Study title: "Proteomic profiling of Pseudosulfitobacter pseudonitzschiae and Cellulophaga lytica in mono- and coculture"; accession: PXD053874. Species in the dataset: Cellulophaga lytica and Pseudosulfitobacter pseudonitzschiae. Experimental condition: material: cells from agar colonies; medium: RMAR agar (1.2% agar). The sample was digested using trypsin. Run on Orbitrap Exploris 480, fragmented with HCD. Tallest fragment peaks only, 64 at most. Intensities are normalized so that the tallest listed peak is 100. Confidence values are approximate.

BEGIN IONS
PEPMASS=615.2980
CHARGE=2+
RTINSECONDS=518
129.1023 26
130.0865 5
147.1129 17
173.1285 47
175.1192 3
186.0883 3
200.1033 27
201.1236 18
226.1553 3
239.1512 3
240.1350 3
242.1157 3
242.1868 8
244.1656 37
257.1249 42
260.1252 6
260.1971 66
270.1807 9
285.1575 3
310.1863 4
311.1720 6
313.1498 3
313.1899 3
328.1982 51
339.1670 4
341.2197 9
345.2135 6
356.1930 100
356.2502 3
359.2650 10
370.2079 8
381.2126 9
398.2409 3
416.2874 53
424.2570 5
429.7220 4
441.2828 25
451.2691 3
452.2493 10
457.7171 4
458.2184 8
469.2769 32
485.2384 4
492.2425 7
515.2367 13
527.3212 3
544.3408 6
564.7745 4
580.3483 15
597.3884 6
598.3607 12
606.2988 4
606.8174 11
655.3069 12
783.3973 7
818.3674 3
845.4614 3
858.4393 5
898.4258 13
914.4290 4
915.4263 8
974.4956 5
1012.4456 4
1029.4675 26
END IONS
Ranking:
1) TVMDKYGSSNK | firm
Modifications: none
Theoretical neutral mass: 1228.5758 Da
Precursor error: +4.6 ppm
Matched intensity: 23%
Bond coverage: 7 of 10
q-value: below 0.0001
Source protein: DUF2853 domain-containing protein (Celly_2687, F0RAE1)
Position in protein: 81-91
Measured neutral mass: 1228.581 Da
Order not fixed by the main ion series: G7-N10
Annotation: y1-H2O 129.1023 | y1-NH3 130.0865 | y1 147.1129 | a2 173.1285 | b2 201.1236 | y5 492.2425 | y9++ 515.2367 | y10++ 564.7745 | y6 655.3069 | y7 783.3973 | y8 898.4258 | y9-NH3 1012.4456 | y9 1029.4675